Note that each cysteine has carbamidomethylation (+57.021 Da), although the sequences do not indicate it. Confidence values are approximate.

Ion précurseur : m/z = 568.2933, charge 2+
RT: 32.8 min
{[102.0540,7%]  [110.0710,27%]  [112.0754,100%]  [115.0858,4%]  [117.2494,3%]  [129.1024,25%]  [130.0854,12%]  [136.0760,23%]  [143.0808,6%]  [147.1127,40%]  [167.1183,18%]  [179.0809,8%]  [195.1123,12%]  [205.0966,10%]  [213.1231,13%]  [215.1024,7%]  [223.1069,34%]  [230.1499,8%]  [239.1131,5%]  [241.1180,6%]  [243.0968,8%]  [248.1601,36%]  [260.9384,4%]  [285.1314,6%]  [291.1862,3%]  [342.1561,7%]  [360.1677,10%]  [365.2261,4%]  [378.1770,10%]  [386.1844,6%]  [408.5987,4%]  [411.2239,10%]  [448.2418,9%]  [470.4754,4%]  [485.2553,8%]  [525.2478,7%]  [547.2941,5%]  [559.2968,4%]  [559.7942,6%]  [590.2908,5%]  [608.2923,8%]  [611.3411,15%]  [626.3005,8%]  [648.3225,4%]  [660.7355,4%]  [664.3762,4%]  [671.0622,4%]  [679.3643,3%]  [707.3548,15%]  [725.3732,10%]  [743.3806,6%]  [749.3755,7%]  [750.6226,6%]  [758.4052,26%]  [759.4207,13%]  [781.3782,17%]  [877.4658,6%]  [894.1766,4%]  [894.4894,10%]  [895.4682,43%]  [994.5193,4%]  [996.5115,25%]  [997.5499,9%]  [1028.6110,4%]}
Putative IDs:
  [+42.0106]-PTHFTVYTK | 99%
Mods: acetylation on the N-terminus
Elemental formula: C54H78N12O15
Error: +1.0 ppm
Matched intensity: 66%
Bonds covered: 8 of 8
Protein match: Filamin-B (FLNB, O75369)
Protein positions: 865-873
Organism: Homo sapiens
Observed mass: 1134.572 Da
Order not shown by the fragments: none
Peak labels:
  110.0710 immonium H
  112.0754 a_1
  129.1024 y_1-H2O
  130.0854 y_1-NH3
  136.0760 immonium Y
  147.1127 y_1
  213.1231 a_2
  223.1069 b_2-H2O
  230.1499 y_2-H2O
  239.1131 int(TH)
  241.1180 b_2
  248.1601 y_2
  360.1677 b_3-H2O
  378.1770 b_3
  386.1844 int(THF)
  411.2239 y_3
  448.2418 y_7++
  525.2478 b_4
  611.3411 y_5
  626.3005 b_5
  707.3548 b_6-H2O
  758.4052 y_6
  877.4658 y_7-H2O
  895.4682 y_7
  996.5115 y_8

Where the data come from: This sample is of Homo sapiens origin. Digestion of the proteins employed trypsin. The spectra were recorded with HCD fragmentation.